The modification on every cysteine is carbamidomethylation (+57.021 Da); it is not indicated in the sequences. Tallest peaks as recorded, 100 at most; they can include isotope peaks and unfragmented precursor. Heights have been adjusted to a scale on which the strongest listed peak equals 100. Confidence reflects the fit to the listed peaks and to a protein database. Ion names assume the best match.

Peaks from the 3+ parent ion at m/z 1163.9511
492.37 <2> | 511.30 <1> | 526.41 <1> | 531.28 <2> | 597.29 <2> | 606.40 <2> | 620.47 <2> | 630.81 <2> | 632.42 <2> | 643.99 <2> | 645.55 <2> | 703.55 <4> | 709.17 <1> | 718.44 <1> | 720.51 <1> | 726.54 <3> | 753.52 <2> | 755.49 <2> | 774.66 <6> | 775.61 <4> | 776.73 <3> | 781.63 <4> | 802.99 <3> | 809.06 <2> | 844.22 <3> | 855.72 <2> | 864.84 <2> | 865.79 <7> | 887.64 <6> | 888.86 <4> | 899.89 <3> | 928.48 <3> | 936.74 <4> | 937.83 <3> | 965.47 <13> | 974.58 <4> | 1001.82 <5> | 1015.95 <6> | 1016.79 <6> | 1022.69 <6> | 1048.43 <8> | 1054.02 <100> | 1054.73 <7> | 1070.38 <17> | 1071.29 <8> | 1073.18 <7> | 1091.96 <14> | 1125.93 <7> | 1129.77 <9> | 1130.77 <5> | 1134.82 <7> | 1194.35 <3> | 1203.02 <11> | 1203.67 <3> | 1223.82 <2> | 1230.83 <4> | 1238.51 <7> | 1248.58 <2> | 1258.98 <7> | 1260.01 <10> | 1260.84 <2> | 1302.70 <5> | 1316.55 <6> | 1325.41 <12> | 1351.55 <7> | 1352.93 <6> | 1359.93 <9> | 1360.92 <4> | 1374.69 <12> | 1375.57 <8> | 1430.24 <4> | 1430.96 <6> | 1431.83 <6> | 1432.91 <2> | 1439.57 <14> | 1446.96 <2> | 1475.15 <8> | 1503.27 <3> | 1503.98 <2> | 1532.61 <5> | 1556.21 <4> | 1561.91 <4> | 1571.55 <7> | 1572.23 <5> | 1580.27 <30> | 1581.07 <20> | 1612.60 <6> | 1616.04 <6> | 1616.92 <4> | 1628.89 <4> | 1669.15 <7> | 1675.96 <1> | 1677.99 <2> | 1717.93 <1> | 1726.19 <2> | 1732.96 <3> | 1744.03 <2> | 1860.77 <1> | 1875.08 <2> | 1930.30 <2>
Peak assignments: 632.42 (y5), 703.55 (y6 +A), 774.66 (y7 +A), 887.64 (y8 +I), 1016.79 (y9 +E), 1129.77 (y10 +I), 1258.98 (y11 +E), 1359.93 (y12 +T), 1430.96 (y13 +A), 1616.04 (y15 +GQ), 1744.03 (y16 +Q), 936.74 (y18(2+) +GA), 965.47 (y19(2+) +G), 1070.38 (y21(2+) +PL), 1203.02 (y23(2+) +HQ), 1374.69 (y26(2+) +VMI), 1580.27 (y30(2+)), 1054.02 (y30(3+)), 1223.82 (b11), 1561.91 (b14 +QPL), 1675.96 (b16 +GG), 1875.08 (b18 +AQ), 726.54 (b7-NH3), 775.61 (y7 isotope), 1130.77 (y10 isotope), 1360.92 (y12 isotope), 1616.92 (y15 isotope)
Assignment: FALPNAEVMIHQPLGGAQGQATEIEIAANHILK(+8)
Confidence: almost certain
Competing matches: none
PTMs: a heavy SILAC label on K33
Molecular formula: C149[13C]6H249N41[15N]2O46S
Calculated monoisotopic mass: 3488.8330 Da
Explained intensity: 46%
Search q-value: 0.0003
Organism: Staphylococcus aureus

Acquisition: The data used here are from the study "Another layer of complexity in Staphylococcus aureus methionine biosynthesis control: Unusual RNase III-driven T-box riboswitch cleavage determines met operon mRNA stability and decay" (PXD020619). The sample under study is from Staphylococcus aureus subsp. aureus str. Newman. The sample: strain: Newman; material: cells; medium: chemically defined medium without methionine; treatment: methionine addition after methionine deprivation; dose: 10 mM methionine. enzyme=trypsin. Fragment tolerance: 0.5 m/z.